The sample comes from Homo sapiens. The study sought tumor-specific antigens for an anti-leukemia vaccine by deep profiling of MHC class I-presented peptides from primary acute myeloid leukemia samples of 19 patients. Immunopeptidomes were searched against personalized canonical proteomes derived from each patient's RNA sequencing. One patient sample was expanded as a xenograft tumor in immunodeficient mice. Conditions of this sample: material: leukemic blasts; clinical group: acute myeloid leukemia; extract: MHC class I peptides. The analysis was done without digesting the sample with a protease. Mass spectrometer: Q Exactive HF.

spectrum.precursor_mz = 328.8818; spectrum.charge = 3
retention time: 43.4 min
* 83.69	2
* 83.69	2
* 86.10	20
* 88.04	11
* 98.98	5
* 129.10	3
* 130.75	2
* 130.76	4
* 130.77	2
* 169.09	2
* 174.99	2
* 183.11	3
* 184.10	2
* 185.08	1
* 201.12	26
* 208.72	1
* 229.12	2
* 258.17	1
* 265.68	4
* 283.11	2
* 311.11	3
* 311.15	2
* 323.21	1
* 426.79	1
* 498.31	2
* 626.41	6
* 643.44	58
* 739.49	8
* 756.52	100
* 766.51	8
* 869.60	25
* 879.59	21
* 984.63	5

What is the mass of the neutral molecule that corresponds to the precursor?
Neutral mass = 3 × (m/z − 1.00728) = 983.624 Da.

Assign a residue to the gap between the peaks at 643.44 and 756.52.
The separation is 113.08, consistent with leucine or isoleucine (L/I) at residue mass 113.08.

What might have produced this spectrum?
1. DLIKRARL 0.99

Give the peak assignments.
y6	756.52
y5	643.44
a2	201.12
y7	869.60
imm(L/I)	86.10
a1	88.04
y6-NH3	739.49
parent	984.63
y4-NH3	498.31
b2	229.12
parent-NH3+++	323.21
y7-NH3++	426.79
y4++	258.17

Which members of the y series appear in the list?
y4, y5, y6 and y7.